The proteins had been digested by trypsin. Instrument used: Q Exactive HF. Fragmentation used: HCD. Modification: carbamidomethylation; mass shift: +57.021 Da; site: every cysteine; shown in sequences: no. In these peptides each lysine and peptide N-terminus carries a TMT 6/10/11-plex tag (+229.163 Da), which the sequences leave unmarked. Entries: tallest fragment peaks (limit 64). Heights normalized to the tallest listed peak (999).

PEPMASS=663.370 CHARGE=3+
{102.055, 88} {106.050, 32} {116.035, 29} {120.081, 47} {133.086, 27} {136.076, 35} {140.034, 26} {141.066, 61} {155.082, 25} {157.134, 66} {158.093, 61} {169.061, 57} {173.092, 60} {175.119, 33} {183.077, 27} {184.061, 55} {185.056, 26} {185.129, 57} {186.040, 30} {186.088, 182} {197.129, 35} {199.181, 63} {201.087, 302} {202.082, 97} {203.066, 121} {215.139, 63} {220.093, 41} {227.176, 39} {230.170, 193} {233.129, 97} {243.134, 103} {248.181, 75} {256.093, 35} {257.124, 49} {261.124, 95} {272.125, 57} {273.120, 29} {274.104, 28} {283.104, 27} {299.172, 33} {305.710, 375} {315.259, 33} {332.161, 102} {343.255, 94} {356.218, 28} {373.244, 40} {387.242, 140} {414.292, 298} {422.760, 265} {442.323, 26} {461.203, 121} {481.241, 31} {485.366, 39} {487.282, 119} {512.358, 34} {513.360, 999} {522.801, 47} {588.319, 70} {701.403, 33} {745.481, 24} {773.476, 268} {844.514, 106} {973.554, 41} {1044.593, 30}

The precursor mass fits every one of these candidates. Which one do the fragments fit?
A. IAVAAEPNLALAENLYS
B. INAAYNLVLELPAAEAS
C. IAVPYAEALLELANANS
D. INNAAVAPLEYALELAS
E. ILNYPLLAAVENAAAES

C, which is IAVPYAEALLELANANS. Matched b and y ions per candidate: 4 for A, 2 for B, 9 for C, 2 for D and 2 for E.

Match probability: 0.99
Explained peaks: y1+ 106.050 | y2+ 220.093 | b1+ 343.255 | b2+ 414.292 | b3+ 513.360 | b5+ 773.476 | b6+ 844.514 | b7+ 973.554 | b8+ 1044.593 | y2-H2O+ 202.082 | y2-NH3+ 203.066 | y3-H2O+ 273.120 | y3-NH3+ 274.104 | a1+ 315.259 | a3+ 485.366 | a5+ 745.481 | int(ANA) 257.124 | int(AEA) 272.125 | int(LAN) 299.172 | int(PYA) 332.161 | int(LLE) 356.218 | int(PYAE) 461.203 | E immonium 102.055 | Y immonium 136.076 | whole tag 230.170